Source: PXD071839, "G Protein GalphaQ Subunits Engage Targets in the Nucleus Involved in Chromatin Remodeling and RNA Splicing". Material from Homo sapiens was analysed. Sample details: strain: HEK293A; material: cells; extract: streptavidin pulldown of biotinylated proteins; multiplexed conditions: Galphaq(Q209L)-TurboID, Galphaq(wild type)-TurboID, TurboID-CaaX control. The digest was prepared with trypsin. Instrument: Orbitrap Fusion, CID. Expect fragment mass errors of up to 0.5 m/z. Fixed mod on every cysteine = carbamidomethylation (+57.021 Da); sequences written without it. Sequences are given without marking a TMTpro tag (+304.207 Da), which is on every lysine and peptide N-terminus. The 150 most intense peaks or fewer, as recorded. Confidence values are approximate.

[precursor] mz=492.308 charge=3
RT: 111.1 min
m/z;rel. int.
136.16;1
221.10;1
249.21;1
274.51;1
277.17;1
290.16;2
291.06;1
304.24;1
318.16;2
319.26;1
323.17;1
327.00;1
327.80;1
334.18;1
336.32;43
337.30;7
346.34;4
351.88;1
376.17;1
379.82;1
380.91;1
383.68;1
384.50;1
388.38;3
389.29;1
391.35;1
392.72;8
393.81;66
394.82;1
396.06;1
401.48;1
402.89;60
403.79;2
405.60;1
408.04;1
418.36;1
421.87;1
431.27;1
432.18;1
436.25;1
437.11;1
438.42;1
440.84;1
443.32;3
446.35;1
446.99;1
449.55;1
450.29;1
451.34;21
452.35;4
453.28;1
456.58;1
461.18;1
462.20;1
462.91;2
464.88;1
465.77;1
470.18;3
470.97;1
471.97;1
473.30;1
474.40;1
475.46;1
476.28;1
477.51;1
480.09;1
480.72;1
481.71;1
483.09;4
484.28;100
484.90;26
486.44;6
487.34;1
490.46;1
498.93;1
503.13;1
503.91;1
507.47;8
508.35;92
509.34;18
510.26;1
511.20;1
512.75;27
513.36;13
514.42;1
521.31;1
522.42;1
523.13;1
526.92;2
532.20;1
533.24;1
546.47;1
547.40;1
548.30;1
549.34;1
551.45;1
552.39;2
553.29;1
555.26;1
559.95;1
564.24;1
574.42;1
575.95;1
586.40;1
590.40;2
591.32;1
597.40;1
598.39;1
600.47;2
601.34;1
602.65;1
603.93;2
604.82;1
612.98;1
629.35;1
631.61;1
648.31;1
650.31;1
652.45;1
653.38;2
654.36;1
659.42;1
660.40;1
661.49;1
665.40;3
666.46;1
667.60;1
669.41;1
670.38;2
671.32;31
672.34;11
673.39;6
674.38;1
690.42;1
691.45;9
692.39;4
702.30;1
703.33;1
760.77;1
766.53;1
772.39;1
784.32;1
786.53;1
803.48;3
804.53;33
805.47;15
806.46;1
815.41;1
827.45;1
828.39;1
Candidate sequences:
- ATITLYGK (0.99)
PTMs: only the fixed ones
Share of listed intensity explained: 78%
From protein: Cell surface hyaluronidase CEMIP2 (CEMIP2, Q9UHN6)
Residues whose order the peaks leave open: A1-I3
Annotation: y1 at 451.34 | y2 at 508.35 | y3 at 671.32 | y3²⁺ at 336.32 | y4²⁺ at 392.72 | y5²⁺ at 443.32 | b4 at 691.45 | b4²⁺ at 346.34 | b5 at 804.53 | b5²⁺ at 402.89 | b6²⁺ at 484.28 | b7²⁺ at 512.75 | b5-H2O²⁺ at 393.81 | precursor-H2O³⁺ at 486.44 | y1+i at 452.35 | y2+i at 509.34 | y3+i at 672.34 | b4+i at 692.39 | b5+i at 805.47